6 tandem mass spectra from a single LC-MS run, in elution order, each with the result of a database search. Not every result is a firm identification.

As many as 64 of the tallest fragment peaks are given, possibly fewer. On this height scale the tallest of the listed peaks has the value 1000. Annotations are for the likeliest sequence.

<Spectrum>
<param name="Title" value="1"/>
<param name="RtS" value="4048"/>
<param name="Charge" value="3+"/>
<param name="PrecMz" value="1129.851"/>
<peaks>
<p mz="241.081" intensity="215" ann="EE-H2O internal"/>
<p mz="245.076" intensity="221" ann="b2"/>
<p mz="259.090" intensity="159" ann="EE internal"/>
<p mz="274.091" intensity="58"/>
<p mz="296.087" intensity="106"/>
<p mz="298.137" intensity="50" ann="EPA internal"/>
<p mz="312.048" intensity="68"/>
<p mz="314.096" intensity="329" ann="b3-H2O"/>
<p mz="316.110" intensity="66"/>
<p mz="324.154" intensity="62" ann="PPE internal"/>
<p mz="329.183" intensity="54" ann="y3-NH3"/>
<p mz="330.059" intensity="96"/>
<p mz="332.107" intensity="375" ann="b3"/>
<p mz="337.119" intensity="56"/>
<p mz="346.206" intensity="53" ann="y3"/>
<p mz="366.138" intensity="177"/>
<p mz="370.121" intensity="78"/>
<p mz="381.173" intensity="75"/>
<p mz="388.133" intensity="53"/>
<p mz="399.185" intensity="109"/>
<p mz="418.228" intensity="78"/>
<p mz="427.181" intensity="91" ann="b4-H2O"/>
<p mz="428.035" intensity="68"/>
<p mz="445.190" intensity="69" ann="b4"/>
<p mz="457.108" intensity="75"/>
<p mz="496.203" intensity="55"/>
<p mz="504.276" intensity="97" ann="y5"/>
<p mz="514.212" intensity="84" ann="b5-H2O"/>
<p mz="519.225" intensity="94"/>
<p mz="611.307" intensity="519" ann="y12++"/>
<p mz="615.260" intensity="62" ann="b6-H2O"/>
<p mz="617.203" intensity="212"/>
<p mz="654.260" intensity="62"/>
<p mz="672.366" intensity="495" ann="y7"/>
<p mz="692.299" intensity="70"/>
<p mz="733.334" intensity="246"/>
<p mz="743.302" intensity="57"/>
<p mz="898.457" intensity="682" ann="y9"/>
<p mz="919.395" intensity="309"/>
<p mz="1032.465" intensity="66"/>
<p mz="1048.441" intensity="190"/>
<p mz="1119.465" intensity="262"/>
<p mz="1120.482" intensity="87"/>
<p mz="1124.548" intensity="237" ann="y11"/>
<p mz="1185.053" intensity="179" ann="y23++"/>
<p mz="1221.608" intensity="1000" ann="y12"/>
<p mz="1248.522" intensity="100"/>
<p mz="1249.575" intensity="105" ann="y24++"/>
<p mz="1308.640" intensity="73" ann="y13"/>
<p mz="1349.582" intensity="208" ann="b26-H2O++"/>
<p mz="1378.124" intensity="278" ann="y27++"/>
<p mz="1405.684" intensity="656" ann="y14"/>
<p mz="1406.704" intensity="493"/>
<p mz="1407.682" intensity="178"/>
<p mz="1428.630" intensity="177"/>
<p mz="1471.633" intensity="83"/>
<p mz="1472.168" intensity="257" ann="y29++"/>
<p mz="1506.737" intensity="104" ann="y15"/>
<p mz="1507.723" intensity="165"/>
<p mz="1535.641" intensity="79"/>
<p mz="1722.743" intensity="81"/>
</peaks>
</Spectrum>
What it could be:
1. EDSLSTGAEEN[Deamidated]TSNSTEKTPSPPEPEPAGTAQK, 0.50
2. EDSLSTGAEENTSN[Deamidated]STEKTPSPPEPEPAGTAQK, 0.45
The peaks do not settle the modification site.

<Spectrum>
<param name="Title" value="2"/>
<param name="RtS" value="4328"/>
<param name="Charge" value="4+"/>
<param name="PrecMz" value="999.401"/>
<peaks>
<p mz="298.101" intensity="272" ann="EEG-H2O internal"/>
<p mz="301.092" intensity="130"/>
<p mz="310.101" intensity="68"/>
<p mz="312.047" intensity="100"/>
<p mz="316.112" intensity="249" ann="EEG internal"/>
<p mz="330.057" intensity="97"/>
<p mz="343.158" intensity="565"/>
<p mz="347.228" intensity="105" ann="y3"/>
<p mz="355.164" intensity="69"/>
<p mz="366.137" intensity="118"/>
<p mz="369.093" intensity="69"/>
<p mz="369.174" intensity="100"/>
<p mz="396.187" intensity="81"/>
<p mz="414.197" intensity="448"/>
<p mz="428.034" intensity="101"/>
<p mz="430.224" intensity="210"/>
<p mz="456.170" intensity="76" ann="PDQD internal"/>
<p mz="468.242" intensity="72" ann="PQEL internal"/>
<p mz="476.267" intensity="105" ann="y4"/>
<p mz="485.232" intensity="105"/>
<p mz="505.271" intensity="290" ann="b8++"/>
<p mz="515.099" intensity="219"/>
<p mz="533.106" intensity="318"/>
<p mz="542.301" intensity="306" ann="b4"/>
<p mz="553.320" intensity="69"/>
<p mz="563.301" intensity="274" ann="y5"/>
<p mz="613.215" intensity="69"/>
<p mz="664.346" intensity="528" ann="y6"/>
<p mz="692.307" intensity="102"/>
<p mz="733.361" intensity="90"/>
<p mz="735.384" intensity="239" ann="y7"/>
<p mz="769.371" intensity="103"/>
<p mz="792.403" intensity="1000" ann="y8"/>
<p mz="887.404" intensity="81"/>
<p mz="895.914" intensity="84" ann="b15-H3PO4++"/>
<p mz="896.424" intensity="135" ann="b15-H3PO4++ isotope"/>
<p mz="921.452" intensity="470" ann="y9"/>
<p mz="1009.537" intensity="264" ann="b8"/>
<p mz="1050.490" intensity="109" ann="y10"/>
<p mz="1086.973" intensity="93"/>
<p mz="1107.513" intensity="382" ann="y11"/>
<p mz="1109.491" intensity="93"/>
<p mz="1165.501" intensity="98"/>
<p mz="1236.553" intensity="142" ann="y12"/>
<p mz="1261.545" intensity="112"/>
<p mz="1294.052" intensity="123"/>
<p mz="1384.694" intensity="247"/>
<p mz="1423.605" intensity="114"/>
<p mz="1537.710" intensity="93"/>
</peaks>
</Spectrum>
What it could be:
1. RQEKPQELPDQDQS[Phospho]EEES[Phospho]EEGEEGEEGATSEVTK with an M+1 precursor, 0.85

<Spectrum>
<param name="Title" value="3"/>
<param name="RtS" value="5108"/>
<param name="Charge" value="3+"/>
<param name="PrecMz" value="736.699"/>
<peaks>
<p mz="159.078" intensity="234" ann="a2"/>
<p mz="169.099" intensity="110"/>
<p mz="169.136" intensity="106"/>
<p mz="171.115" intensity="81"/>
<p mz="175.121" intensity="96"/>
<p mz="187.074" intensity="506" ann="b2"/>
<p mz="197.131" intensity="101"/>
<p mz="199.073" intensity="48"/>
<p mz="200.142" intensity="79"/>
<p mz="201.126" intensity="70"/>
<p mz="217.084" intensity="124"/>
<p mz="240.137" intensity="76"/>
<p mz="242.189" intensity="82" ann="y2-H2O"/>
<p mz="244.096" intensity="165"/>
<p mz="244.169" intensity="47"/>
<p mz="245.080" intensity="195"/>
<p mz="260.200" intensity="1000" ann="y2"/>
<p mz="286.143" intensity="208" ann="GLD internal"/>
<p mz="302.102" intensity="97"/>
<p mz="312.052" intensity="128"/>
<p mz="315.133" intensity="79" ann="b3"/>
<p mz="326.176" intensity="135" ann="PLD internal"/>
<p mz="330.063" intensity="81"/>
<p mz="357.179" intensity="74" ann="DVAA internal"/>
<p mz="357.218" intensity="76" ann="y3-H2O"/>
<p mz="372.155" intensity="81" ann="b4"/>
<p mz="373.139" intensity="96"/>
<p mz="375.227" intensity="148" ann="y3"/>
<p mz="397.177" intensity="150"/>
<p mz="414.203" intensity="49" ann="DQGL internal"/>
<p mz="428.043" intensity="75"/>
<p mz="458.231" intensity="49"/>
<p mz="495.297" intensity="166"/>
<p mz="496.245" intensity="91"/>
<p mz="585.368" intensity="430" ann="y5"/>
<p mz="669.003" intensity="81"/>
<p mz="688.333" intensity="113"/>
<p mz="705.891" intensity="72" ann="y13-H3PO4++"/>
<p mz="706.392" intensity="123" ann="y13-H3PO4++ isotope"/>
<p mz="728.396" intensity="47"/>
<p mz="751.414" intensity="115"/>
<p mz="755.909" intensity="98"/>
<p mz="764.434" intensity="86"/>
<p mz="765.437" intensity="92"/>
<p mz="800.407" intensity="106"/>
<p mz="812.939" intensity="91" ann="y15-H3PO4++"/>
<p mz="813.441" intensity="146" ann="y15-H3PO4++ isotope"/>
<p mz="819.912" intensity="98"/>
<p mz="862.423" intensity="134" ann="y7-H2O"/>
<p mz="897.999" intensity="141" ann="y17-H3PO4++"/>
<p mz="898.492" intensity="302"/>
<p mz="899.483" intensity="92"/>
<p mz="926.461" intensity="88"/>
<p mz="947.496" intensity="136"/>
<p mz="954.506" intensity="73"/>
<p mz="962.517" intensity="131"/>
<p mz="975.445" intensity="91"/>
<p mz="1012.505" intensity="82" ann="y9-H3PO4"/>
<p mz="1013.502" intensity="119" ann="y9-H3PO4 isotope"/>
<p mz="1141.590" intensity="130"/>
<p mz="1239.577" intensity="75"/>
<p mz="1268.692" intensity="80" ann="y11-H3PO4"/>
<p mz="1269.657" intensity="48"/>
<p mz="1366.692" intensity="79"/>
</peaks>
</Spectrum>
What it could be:
1. ADQGLDVAAKKDDQS[Phospho]PLDIK with an M+1 precursor, 0.75
2. ADQGLDVAAKKDDQ[Deamidated]S[Phospho]PLDIK, 0.20
The extra dalton could be deamidation or an isotope peak.

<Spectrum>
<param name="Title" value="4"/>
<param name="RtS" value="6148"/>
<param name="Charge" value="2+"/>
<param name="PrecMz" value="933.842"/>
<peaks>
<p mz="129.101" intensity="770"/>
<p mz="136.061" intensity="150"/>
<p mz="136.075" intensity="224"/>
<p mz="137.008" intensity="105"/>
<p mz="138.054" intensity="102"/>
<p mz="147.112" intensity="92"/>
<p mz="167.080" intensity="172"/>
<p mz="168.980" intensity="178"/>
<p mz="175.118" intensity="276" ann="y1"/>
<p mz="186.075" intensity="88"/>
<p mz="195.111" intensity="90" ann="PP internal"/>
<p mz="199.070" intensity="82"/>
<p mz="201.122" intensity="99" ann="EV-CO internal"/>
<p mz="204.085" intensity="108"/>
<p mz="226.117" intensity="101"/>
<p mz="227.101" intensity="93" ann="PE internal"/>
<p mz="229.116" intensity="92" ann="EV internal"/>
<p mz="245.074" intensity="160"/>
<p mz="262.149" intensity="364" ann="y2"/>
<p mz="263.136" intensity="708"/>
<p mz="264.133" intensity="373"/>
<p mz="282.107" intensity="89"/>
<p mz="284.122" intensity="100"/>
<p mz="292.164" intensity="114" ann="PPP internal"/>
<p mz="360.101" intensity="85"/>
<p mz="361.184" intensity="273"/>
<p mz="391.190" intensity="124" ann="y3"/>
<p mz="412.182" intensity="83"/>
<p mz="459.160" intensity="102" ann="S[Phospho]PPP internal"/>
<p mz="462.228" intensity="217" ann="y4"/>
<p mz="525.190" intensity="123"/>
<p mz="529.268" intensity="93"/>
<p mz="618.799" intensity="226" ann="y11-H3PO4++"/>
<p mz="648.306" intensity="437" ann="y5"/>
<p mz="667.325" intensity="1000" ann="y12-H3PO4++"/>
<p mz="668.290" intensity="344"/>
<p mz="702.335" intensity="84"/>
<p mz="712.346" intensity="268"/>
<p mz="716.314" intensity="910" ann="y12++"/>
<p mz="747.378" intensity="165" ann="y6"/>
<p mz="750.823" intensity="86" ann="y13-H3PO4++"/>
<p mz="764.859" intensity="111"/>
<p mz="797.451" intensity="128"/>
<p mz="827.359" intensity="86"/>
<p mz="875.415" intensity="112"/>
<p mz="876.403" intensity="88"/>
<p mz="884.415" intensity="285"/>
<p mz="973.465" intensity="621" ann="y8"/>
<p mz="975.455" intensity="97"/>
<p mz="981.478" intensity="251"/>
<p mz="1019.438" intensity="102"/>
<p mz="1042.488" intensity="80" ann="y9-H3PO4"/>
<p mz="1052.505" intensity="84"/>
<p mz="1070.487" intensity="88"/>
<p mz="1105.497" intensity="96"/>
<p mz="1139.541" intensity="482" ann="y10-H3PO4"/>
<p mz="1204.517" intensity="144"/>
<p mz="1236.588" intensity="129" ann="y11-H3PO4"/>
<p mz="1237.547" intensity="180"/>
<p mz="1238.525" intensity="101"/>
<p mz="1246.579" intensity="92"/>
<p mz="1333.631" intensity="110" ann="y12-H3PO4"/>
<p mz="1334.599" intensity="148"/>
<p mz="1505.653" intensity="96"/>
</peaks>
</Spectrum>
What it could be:
1. S[Phospho]TS[Phospho]PPPS[Phospho]PEVWAESR, 0.75
2. ST[Phospho]S[Phospho]PPPS[Phospho]PEVWAESR, 0.25
The peaks do not settle the modification site.

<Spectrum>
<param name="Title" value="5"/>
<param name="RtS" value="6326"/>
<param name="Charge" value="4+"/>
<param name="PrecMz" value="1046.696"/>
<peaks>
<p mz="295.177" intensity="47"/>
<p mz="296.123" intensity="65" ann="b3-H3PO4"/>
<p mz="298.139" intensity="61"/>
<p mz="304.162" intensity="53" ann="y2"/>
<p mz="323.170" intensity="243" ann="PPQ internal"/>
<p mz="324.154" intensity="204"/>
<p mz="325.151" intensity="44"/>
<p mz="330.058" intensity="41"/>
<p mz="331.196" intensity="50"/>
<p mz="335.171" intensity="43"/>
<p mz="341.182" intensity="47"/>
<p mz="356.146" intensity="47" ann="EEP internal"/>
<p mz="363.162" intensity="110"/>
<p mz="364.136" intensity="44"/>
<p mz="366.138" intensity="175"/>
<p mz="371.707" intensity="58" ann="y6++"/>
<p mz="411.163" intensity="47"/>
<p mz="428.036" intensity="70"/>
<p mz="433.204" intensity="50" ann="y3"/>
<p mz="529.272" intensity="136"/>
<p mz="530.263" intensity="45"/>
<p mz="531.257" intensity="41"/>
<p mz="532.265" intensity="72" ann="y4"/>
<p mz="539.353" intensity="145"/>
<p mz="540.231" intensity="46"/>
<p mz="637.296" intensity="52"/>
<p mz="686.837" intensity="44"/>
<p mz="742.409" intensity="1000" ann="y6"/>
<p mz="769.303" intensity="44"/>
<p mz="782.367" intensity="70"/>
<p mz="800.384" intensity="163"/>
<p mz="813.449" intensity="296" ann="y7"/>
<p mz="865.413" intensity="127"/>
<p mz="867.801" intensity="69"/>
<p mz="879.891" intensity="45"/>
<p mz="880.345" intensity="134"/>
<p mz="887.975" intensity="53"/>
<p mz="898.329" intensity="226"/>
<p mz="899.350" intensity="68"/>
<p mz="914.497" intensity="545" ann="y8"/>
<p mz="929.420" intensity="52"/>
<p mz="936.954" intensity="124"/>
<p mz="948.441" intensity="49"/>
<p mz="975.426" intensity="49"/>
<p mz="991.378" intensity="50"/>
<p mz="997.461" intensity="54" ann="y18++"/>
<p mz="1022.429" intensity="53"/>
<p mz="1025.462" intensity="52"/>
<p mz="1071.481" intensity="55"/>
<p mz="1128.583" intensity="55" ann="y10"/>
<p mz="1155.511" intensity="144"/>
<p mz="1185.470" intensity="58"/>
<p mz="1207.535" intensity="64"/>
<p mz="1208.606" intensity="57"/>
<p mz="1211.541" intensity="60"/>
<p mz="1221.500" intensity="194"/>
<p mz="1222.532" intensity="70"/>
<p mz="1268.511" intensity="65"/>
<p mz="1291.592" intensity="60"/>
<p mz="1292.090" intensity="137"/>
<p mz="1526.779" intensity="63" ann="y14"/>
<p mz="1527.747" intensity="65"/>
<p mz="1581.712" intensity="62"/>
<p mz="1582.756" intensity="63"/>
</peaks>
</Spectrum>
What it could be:
1. ES[Phospho]PPQPPADDGSEEPGSETSDAKST[Phospho]PTAEDVTAPLVEER with an M+1 precursor, 0.25
2. ES[Phospho]PPQPPADDGSEEPGSETSDAKS[Phospho]TPTAEDVTAPLVEER with an M+1 precursor, 0.15
3. ES[Phospho]PPQPPADDGSEEPGSETS[Phospho]DAKSTPTAEDVTAPLVEER with an M+1 precursor, 0.05
4. ES[Phospho]PPQPPADDGSEEPGS[Phospho]ETSDAKSTPTAEDVTAPLVEER with an M+1 precursor, 0.05
The peaks do not settle the modification site.

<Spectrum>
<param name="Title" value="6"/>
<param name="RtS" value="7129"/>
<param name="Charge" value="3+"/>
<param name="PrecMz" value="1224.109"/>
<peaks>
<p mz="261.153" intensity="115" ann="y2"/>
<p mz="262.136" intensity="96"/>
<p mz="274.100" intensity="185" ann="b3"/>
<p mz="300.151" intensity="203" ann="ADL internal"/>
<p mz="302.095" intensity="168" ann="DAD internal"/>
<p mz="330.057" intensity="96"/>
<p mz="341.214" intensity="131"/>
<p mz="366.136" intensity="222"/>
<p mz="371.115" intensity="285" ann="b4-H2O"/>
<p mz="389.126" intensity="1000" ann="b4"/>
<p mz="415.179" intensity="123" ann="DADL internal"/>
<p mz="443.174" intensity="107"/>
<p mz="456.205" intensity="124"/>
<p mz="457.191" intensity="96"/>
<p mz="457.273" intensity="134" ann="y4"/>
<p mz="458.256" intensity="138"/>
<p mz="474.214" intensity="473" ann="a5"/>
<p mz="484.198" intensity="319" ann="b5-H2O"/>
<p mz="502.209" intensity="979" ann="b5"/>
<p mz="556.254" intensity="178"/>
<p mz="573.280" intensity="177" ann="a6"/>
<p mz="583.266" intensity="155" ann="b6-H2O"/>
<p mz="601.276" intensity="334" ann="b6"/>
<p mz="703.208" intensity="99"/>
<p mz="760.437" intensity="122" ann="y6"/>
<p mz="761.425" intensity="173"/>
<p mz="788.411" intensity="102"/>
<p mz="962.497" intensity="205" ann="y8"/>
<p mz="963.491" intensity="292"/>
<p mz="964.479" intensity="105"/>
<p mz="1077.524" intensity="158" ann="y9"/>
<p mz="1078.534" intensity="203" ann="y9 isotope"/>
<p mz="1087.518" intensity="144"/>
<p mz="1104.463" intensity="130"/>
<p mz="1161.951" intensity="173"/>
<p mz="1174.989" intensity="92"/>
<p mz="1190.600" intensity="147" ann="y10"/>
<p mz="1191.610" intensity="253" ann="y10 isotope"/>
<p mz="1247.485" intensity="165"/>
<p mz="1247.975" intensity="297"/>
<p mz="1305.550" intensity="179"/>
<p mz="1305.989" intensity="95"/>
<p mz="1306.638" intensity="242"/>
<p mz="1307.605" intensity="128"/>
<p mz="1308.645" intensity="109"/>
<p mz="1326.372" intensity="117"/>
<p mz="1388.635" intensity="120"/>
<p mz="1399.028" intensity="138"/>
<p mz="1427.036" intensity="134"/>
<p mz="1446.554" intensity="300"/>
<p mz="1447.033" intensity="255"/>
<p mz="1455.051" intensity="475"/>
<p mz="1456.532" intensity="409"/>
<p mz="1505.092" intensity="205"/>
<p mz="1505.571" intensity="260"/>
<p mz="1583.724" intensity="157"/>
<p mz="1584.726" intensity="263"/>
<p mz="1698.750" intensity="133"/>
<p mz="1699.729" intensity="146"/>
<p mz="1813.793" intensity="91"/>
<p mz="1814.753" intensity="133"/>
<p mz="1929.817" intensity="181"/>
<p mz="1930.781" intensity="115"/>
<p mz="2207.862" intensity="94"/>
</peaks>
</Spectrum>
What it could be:
1. SDADLVGGGEDGDDY[Phospho]DDDDY[Phospho]DDIDSDRFPVNK with an M+1 precursor, 0.90

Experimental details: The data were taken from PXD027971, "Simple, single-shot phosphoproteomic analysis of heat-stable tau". The study's record names Macaca mulatta and Rattus norvegicus. The study develops an antibody-free, single-shot LC-MS/MS method to profile phosphorylation across the whole heat-stable tau protein, first in young versus aged rat frontal cortex and then in rhesus macaque prefrontal cortex. Macaques of different ages, young (<18 years) and aged (>18 years), including an aged animal with known low tau phosphorylation, were analysed. Each sample was run as total lysate and after TiO2 phosphopeptide enrichment, using either DTT or TCEP reduction. The enzyme used for digestion was trypsin. For these measurements the instrument was Q Exactive.